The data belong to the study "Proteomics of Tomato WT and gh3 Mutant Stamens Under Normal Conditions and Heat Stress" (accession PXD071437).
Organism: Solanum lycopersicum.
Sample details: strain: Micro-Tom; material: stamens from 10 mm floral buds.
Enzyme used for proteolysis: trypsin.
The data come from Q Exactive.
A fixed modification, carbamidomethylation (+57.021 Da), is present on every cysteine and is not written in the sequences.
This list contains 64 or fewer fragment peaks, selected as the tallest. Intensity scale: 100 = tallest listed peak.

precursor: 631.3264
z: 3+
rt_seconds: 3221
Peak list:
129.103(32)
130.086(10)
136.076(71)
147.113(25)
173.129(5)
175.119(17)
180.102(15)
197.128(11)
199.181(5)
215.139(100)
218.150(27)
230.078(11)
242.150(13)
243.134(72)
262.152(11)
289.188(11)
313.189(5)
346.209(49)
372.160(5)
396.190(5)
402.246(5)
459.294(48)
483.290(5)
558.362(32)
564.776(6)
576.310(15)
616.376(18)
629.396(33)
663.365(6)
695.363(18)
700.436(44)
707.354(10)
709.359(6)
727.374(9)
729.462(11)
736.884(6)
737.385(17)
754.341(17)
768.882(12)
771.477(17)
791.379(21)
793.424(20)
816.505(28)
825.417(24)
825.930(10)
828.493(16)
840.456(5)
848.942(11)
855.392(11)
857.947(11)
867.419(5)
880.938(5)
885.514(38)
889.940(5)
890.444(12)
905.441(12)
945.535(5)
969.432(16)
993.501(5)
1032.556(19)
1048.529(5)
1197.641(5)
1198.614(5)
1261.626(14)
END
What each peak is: 147.113 y1 +K, 218.150 y2 +A, 289.188 y3 +A, 346.209 y4 +G, 459.294 y5 +L, 558.362 y6 +V, 629.396 y7 +A, 700.436 y8 +A, 771.477 y9 +A, 828.493 y10 +G, 885.514 y11 +G, 1032.556 y12 +M(+15.99), 1261.626 y14 +ND, 695.363 y15^2 +K, 768.882 y16^2 +M(+15.99), 825.417 y17^2 +L, 889.940 y18^2 +E, 243.134 b2 +IE, 129.103 y1-18, 130.086 y1-17, 663.365 y15-64^2, 736.884 y16-64^2, 793.424 y17-64^2, 857.947 y18-64^2, 880.938 y18-18^2, 727.374 b6-18, 215.139 a2, 230.078 internal ND, 242.150 internal AAV, 313.189 internal AAAV
Peptide matches: {"IELM(+15.99)KNDM(+15.99)GGAAAVLGAAK": "99%"}
Modified residues: oxidation on M4 and oxidation on M8
Formula: C79H138N22O27S2
Precursor error: +1.6 ppm
Intensity explained: 64%
Backbone bonds with an ion: 17 of 18
Precursor neutral mass: 1890.957 Da
Residues the ladder does not order: N6-D7